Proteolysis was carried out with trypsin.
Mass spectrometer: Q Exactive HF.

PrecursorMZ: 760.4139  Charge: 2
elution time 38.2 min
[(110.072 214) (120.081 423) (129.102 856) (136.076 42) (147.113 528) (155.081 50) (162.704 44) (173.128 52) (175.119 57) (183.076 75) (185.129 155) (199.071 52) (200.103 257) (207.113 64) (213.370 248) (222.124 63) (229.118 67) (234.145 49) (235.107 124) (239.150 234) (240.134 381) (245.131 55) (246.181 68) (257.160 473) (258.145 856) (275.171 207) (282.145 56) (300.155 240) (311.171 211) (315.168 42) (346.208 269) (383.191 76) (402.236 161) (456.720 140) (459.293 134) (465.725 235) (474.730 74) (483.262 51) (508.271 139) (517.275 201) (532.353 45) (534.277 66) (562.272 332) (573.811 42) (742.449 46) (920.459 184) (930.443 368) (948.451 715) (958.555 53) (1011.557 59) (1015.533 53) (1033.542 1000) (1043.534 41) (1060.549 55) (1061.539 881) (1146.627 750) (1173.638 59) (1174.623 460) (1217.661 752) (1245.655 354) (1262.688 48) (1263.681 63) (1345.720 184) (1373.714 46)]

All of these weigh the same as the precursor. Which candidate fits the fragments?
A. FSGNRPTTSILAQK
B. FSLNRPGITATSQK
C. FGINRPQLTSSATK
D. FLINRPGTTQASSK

A
How many b and y ions match? 13 for A, 5 for B, 2 for C and 3 for D.

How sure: 0.99
Assigned peaks: 147.113 = y(1) +K; 275.171 = y(2) +Q; 346.208 = y(3) +A; 459.293 = y(4) +L; 958.555 = y(9); 235.107 = b(2) +FS; 562.272 = b(5) +GNR; 948.451 = b(9); 474.730 = b(9)(2+); 1061.539 = b(10) +I; 1174.623 = b(11) +L; 1245.655 = b(12) +A; 1373.714 = b(13) +Q; 129.102 = y(1)-H2O; 257.160 = y(2)-H2O; 258.145 = y(2)-NH3; 742.449 = y(7)-H2O; 930.443 = b(9)-H2O; 465.725 = b(9)-H2O(2+); 1043.534 = b(10)-H2O; 207.113 = a(2); 534.277 = a(5); 920.459 = a(9); 1033.542 = a(10); 1146.627 = a(11); 1217.661 = a(12); 1345.720 = a(13); 185.129 = internal LA; 200.103 = internal AQ; 282.145 = internal PTT-H2O; 300.155 = internal PTT; 120.081 = immonium F